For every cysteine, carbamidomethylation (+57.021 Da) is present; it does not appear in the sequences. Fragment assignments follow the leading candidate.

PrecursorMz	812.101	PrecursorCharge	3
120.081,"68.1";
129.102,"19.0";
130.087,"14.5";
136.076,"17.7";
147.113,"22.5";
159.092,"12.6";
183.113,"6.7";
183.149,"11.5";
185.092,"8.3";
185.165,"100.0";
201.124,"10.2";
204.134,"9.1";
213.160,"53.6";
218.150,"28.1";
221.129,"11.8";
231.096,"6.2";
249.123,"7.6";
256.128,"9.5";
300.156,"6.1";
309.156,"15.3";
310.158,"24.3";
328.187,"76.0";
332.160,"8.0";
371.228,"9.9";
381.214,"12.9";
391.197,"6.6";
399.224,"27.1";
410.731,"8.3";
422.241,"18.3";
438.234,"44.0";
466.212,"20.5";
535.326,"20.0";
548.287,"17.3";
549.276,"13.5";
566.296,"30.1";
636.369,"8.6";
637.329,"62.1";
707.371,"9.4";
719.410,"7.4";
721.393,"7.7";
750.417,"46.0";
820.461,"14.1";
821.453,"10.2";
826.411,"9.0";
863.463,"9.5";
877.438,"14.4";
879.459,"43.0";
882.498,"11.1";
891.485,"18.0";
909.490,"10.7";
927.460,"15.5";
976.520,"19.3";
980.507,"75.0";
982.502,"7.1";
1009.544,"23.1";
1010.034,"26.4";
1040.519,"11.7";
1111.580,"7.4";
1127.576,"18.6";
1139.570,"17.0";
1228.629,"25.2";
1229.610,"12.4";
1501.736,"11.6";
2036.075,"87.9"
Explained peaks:
- y(1) +K, 147.11
- y(2) +A, 218.15
- y(3) +Y, 381.21
- y(4) +G, 438.23
- y(5) +Q, 566.30
- y(6) +A, 637.33
- y(7) +I, 750.42
- y(8) +E, 879.46
- y(9) +T, 980.51
- y(10) +F, 1127.58
- y(11) +T, 1228.63
- y(19), 2036.08
- y(21)++ +DA, 1111.58
- b(2) +LV, 213.16
- b(3) +D, 328.19
- b(4) +A, 399.22
- b(7) +PPN, 707.37
- b(8) +L, 820.46
- y(1)-H2O, 129.10
- y(1)-NH3, 130.09
- y(2)-NH3, 201.12
- y(19)-H2O++, 1009.54
- y(19)-NH3++, 1010.03
- a(2), 185.17
- a(4), 371.23
- internal TF-CO, 221.13
- internal TE, 231.10
- internal TF, 249.12
- internal PPN, 309.16
- internal PPNL, 422.24
- internal PPNLL, 535.33
- internal PPNLLT, 636.37
- imm. F, 120.08
- imm. Y, 136.08
Peptide call: LVDAPPNLLTTATFTEIAQGYAK (high, 99%)
Modified residues: none
Theoretical neutral mass: 2433.2791 Da
Explained intensity: 75%
Bond coverage: 16 of 22
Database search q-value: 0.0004
Precursor neutral mass: 2433.281 Da

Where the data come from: Species of origin: Trypanosoma brucei. Recorded for this sample: material: cells; time: bloodstream form. The protein sample was treated with trypsin for digestion. Spectra from Q Exactive. Note that fragments of known charge are reported as if singly charged.